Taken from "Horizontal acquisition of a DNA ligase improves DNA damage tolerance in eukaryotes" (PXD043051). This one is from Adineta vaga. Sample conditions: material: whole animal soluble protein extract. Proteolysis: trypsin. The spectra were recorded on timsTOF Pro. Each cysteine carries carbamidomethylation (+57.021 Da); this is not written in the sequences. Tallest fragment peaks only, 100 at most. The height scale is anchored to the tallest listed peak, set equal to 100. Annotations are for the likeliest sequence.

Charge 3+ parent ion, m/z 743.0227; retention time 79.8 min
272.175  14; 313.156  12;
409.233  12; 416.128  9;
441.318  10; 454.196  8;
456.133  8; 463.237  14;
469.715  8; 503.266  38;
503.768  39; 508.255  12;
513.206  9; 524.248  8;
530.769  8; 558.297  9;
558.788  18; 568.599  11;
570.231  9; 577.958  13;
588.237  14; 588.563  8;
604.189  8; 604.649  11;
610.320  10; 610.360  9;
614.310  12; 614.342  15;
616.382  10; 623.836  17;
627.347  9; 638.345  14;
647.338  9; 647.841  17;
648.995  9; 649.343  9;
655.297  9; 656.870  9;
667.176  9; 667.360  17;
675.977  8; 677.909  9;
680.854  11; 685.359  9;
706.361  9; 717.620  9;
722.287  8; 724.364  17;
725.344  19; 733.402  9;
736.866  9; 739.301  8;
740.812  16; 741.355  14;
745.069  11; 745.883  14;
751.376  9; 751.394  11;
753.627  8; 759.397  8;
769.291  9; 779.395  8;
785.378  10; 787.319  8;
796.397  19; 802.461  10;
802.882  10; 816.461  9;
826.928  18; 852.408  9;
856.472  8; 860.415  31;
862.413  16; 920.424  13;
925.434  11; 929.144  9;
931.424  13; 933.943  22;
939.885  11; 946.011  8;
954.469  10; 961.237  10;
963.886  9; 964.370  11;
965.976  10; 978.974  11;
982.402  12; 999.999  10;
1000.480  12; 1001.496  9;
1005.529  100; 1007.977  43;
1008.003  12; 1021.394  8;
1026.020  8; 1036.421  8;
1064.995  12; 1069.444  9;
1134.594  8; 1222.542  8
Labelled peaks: 272.175 is y_2; 409.233 is y_3; 503.266 is y_8^2+; 503.768 is y_8^2+ iso1; 508.255 is b_4; 558.297 is y_9-H2O^2+; 558.788 is y_9-NH3^2+; 623.836 is y_10^2+; 724.364 is y_5; 736.866 is y_12-NH3^2+; 802.882 is y_13^2+; 860.415 is y_14^2+; 925.434 is y_15-NH3^2+; 933.943 is y_15^2+; 964.370 is b_8-NH3; 1005.529 is y_8; 1222.542 is b_10
Proposed peptide: VNFFDDQN[+0.9840]LQPLAEWHPR
Est. probability: 0.50
Alternatives: VNFFDDQ[+0.9840]NLQPLAEWHPR (prob. 0.35)
Same sequence; the site is what is uncertain.
Measured neutral mass: 2226.046 Da